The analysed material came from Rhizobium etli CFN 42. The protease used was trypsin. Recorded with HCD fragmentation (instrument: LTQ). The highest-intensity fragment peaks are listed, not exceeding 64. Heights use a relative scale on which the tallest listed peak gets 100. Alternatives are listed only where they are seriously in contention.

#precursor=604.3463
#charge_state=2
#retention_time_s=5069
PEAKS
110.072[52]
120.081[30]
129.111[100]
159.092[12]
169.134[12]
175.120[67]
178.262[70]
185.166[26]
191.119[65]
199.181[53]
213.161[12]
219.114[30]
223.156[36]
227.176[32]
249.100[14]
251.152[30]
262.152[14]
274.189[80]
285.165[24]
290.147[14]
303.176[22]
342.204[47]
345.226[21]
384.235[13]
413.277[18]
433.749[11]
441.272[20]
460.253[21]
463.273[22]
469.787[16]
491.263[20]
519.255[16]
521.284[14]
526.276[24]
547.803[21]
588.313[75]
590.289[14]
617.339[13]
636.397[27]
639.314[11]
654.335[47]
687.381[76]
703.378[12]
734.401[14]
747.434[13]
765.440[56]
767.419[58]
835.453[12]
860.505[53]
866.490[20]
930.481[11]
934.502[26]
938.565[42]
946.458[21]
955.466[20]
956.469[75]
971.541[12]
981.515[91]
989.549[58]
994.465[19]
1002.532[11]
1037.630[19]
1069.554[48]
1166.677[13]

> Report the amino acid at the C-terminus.
Arginine (R).

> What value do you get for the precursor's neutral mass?
1206.678 Da; that is (m/z − 1.00728) times 2.

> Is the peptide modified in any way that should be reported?
The answer is no.

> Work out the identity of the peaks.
{"110.072": "Imm-H", "175.120": "y1", "199.181": "a2", "227.176": "b2", "274.189": "y2", "342.204": "b3", "413.277": "a4", "433.749": "y7^2", "441.272": "b4", "491.263": "y8^2", "526.276": "y4", "547.803": "y9^2", "654.335": "y5", "767.419": "y6", "866.490": "y7", "934.502": "b8", "981.515": "y8"}

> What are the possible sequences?
- LLDVIQHDVR (almost certain)

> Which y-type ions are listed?
y1, y2, y4, y5, y6, y7, y8 and y9.

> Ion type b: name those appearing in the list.
b2, b3, b4 and b8.

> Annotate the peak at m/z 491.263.
The ion at m/z 491.263 is y8^2, corresponding to the last 8 residues (DVIQHDVR), charge 2+.

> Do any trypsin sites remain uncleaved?
Zero missed sites.